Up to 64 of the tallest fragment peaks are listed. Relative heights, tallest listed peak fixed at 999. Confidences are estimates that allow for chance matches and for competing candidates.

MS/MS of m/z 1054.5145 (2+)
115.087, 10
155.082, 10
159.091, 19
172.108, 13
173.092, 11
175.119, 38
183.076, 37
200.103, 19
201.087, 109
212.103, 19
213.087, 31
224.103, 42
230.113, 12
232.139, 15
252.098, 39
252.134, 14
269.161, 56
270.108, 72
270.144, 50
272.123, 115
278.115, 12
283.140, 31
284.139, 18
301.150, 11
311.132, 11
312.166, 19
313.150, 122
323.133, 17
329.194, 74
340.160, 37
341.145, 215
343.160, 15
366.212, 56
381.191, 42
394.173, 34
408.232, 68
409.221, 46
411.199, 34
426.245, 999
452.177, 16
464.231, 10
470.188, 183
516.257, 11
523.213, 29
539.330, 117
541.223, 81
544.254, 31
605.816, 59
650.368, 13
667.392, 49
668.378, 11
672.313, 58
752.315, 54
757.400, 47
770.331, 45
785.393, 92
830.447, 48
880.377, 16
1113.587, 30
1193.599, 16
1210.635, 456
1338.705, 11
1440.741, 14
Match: [-17.0265]-QSAAEAQTQPPWYQLPPGR (0.99)
PTMs: cyclisation to pyroglutamate on the N-terminus
Elemental formula: C95H138N26O29
Theoretical neutral mass: 2107.0123 Da
Precursor error: +1.0 ppm
Cleavages seen: 14 of 18
Source protein: Leukocyte receptor cluster member 1 (LENG1, Q96BZ8)
Location: 119-137
Taxon: Homo sapiens
Fragment ions:
115.087, 10 n/a
155.082, 10 PG internal
159.091, 19 immonium W
172.108, 13 AQ-CO internal
173.092, 11 AE-CO internal
175.119, 38 y1
183.076, 37 AE-H2O internal
200.103, 19 AQ internal
201.087, 109 AE internal
212.103, 19 QT-H2O internal
213.087, 31 n/a
224.103, 42 n/a
230.113, 12 QT internal
232.139, 15 y2
252.098, 39 b3-H2O
252.134, 14 PPG internal
269.161, 56 n/a
270.108, 72 b3
270.144, 50 n/a
272.123, 115 AAE internal
278.115, 12 n/a
283.140, 31 AQT-H2O internal
284.139, 18 PW internal
301.150, 11 AQT internal
311.132, 11 n/a
312.166, 19 y3-NH3
313.150, 122 a4
323.133, 17 b4-H2O
329.194, 74 y3
340.160, 37 n/a
341.145, 215 b4
343.160, 15 AAEA internal
366.212, 56 n/a
381.191, 42 PPW internal
394.173, 34 n/a
408.232, 68 y4-H2O
409.221, 46 y4-NH3
411.199, 34 n/a
426.245, 999 y4
452.177, 16 b5-H2O
464.231, 10 n/a
470.188, 183 b5
516.257, 11 n/a
523.213, 29 b6-H2O
539.330, 117 y5
541.223, 81 b6
544.254, 31 PPWY internal
605.816, 59 y10++
650.368, 13 y6-NH3
667.392, 49 y6
668.378, 11 n/a
672.313, 58 PPWYQ internal
752.315, 54 b8-H2O
757.400, 47 n/a
770.331, 45 b8
785.393, 92 PPWYQL internal
830.447, 48 y7
880.377, 16 b9-H2O
1113.587, 30 y9
1193.599, 16 y10-NH3
1210.635, 456 y10
1338.705, 11 y11
1440.741, 14 n/a

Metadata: The sample comes from Homo sapiens. Fragmentation = HCD.